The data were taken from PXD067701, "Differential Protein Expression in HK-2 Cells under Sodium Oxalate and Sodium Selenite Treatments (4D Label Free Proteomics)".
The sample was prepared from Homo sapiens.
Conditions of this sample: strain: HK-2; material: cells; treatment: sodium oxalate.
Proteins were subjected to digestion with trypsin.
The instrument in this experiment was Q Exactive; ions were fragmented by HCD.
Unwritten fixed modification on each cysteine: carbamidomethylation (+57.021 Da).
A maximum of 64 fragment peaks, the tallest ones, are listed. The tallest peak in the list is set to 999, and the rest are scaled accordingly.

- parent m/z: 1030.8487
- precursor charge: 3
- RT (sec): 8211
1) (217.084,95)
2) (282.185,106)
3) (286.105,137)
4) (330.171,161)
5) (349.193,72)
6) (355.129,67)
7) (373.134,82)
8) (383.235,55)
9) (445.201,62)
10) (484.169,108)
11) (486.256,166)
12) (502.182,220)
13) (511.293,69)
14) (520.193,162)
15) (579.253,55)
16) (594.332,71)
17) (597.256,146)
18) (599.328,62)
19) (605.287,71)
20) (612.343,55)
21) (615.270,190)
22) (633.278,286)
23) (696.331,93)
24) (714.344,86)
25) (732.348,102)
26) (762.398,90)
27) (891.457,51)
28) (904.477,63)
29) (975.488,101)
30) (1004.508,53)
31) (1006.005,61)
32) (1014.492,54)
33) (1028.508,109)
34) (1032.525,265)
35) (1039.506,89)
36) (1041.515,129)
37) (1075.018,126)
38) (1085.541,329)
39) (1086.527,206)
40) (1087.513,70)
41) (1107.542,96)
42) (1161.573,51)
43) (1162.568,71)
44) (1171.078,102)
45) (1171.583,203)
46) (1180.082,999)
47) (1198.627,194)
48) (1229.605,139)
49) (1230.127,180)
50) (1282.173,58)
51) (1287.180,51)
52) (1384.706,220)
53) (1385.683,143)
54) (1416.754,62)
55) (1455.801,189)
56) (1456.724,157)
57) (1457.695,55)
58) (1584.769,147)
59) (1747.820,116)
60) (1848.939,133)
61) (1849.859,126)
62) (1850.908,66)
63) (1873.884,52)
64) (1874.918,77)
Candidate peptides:
- DSTSELVPIATQTYEAWLGHEYLHAMK, confident, 99%
Calculated mass: 3089.4804 Da | Share of listed intensity explained: 64% | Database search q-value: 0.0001 | Protein's organism: Homo sapiens | Observed mass: 3089.524 Da
Identified fragments: y3 +AMK (349.193), y4 +H (486.256), y5 +L (599.328), y6 +Y (762.398), y7 +E (891.457), y8 +H (1028.508), y9 +G (1085.541), y10 +L (1198.627), y11 +W (1384.706), y13 +EA (1584.769), y14 +Y (1747.820), y17++ +TQT (1039.506), y18++ +A (1075.018), y20++ +PI (1180.082), y21++ +V (1229.605), b5 (520.193), b6 +L (633.278), b7 +V (732.348), y20-H2O++ (1171.078), y20-NH3++ (1171.583), y24-NH3++ (1385.683), b3-H2O (286.105), b4-H2O (373.134), b5-H2O (502.182), b6-H2O (615.270), b7-H2O (714.344), b17-H2O (1874.918), a6 (605.287), int(SE) (217.084), int(PIA) (282.185), int(SEL) (330.171), int(PIAT) (383.235), int(PIATQ) (511.293), int(PIATQT) (612.343)